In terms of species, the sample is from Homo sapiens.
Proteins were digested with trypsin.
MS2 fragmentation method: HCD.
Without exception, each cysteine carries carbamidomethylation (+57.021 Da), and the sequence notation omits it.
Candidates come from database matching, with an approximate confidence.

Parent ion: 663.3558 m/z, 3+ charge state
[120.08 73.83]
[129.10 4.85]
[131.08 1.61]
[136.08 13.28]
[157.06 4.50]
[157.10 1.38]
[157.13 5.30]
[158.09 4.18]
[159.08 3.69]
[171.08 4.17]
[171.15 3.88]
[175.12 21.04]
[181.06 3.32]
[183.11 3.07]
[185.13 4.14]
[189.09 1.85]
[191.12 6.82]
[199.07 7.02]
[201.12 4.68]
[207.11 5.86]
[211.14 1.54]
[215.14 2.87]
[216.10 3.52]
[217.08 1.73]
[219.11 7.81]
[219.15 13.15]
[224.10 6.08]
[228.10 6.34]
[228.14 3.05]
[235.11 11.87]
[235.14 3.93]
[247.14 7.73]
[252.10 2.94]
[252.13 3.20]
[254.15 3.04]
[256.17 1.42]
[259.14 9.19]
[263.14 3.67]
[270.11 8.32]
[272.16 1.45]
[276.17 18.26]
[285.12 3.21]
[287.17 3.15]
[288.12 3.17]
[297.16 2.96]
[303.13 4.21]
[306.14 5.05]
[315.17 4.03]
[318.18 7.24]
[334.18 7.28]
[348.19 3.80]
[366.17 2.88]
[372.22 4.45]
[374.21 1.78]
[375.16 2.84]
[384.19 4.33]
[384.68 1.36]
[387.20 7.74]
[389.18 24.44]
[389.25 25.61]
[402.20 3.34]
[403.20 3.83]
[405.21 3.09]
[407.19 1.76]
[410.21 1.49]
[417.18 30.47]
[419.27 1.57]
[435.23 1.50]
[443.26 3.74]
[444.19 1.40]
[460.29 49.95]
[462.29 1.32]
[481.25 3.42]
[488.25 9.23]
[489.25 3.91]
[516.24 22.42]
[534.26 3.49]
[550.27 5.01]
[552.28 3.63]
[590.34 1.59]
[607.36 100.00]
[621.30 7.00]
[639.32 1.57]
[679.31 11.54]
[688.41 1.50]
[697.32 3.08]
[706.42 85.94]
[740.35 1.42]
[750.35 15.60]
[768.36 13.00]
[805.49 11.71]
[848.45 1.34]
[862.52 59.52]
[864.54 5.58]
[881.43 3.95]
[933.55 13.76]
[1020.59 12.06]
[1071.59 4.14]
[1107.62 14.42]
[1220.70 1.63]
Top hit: ESAFVYAISSAGVVFAITR, 0.99
PTMs: none
Protein match: Protein Wnt-2 (WNT2, P09544)
Observed mass: 1987.046 Da
Order not shown by the fragments: E1-S2, F4-V5
Explained peaks: 607.36 [y5]; 706.42 [y6]; 120.08 [imm F]; 862.52 [y8]; 460.29 [y4]; 417.18 [b4-H2O]; 389.25 [y3]; 516.24 [b5-H2O]; 175.12 [y1]; 276.17 [y2]; 750.35 [b7-H2O]; 1107.62 [y11]; 933.55 [y9]; 136.08 [imm Y]; 219.15 [internal FV-CO]; 768.36 [b7]; 1020.59 [y10]; 235.11 [internal YA]; 805.49 [y7]; 679.31 [b6-H2O]; 259.14 [y2-NH3]; 270.11 [b3-H2O]; 219.11 [internal AF]; 247.14 [internal FV]; 334.18 [internal VYA]; 318.18 [internal AFV]; 199.07 [b2-H2O]; 191.12 [internal AF-CO]; 207.11 [internal YA-CO]; 157.13 [internal AI-CO]; 306.14 [internal SAF]; 129.10 [internal GV-CO]; 201.12 [internal IS]; 372.22 [y3-NH3]; 303.13 [internal SSAG]; 158.09 [y1-NH3]; 185.13 [internal AI]; 315.17 [internal SAGV]; 881.43 [b8]; 235.14 [internal VY-CO]; 348.19 [internal YAI]; 443.26 [y4-NH3]; 159.08 [internal SA]; 263.14 [internal VY]; 216.10 [internal SAG]; 534.26 [b5]; 481.25 [internal AFVY]; 288.12 [b3]; 405.21 [internal SAFV]; 697.32 [b6]; 183.11 [internal IS-H2O]; 228.14 [internal AGV]; 254.15 [internal AIS-H2O]; 215.14 [internal IT]; 189.09 [a2]; 217.08 [b2]; 1220.70 [y12]; 131.08 [internal SA-CO]; 688.41 [y6-H2O]; 410.21 [internal FVY]; 272.16 [internal AIS]; 256.17 [internal GVV]; 157.10 [internal GV]